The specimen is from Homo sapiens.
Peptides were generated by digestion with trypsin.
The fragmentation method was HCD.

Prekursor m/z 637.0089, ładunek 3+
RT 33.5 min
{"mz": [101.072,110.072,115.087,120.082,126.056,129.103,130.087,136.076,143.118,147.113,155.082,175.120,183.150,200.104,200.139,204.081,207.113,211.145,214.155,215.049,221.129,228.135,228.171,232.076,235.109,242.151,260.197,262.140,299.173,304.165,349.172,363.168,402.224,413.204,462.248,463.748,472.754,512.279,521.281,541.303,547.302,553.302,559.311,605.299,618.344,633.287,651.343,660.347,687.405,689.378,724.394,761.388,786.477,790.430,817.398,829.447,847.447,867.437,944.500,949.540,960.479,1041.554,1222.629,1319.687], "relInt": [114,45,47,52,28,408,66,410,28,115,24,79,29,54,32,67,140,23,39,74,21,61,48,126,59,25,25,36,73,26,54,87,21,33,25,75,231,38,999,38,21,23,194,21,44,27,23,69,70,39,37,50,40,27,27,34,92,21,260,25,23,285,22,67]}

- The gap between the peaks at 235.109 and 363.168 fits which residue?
  Subtraction gives 128.059, which matches the residue mass of glutamine (Q) (128.059).

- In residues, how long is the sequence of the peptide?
  The peptide has 17 residues.

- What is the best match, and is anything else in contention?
  YAQVKPDGTYVKPLSN(+0.98)K
Est. probability: 99%
Also possible: -

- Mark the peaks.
  imm. Q (101.07); y1-H2O (129.10); y1-NH3 (130.09); imm. Y (136.08); y1 (147.11); a2 (207.11); b2 (235.11); y2 (262.14); internal AQV (299.17); y3 (349.17); b3 (363.17); internal PLSN(+0.98) (413.20); y5-H2O (541.30); y5 (559.31); internal PDGTYV (633.29); y12-H2O(2+) (651.34); y12(2+) (660.35); y6 (687.41); b13(2+) (724.39); y7 (786.48); y15-NH3(2+) (829.45); y8 (949.54); b9 (960.48); b11 (1222.63); y12 (1319.69)

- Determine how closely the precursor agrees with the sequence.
  Taking 637.0070 as the calculated m/z, the error equals +2.9 ppm.

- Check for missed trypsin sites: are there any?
  No.